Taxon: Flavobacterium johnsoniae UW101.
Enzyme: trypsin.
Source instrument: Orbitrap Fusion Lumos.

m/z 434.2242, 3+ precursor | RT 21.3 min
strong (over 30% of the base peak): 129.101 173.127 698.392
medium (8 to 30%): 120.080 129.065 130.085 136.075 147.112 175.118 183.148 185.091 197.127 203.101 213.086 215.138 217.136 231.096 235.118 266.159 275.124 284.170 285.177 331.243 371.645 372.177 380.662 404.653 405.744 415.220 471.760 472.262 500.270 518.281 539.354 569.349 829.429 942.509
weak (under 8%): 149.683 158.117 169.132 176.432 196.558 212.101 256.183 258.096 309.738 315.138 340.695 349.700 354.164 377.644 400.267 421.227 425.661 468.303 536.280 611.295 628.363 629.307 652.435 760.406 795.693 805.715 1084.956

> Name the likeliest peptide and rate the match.
GATELMETHK[Dimethyl]R
Confidence: fairly confident, 90%

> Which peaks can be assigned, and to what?
698.392,y5
829.429,y6
569.349,y4
415.220,y6²⁺
331.243,y2
472.262,y7²⁺ M+1
471.760,y7²⁺
942.509,y7
175.118,y1
129.065,b2
285.177,y4²⁺
536.280,y8²⁺
468.303,y3
349.700,y5²⁺
340.695,y5-H2O²⁺
212.101,b3-H2O